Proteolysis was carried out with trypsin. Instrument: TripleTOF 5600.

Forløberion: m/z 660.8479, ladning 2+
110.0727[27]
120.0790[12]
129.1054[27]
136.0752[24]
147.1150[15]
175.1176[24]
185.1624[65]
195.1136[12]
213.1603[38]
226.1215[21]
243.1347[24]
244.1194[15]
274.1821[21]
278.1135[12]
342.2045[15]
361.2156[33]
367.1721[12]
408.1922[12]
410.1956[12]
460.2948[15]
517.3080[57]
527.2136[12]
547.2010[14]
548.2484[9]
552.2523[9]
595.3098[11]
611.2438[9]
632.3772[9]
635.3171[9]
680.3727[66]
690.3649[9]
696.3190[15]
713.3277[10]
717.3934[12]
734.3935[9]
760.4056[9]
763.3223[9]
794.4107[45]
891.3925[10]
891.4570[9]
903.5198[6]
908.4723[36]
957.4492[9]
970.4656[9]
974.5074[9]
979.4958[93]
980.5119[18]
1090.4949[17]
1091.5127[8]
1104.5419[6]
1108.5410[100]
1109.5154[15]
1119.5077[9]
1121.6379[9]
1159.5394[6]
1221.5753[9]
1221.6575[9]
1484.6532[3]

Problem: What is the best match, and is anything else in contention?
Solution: VLEANNYGVSVR
Conf.: firm

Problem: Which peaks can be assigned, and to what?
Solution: 136.0752 = Imm-Y; 175.1176 = y1; 185.1624 = a2; 213.1603 = b2; 243.1347 = int LE; 274.1821 = y2; 278.1135 = int NY; 342.2045 = b3; 361.2156 = y3; 460.2948 = y4; 517.3080 = y5; 680.3727 = y6; 794.4107 = y7; 908.4723 = y8; 979.4958 = y9; 1091.5127 = y10-17; 1108.5410 = y10

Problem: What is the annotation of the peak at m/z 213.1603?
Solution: The peak at m/z 213.1603 is the ion b2, which here means the first 2 residues (VL), charge 1+.

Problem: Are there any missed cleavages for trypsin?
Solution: No missed sites.

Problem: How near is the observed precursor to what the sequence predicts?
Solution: Taking 660.8490 as the calculated m/z, the error equals -1.6 ppm.

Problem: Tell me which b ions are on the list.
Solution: b2 and b3.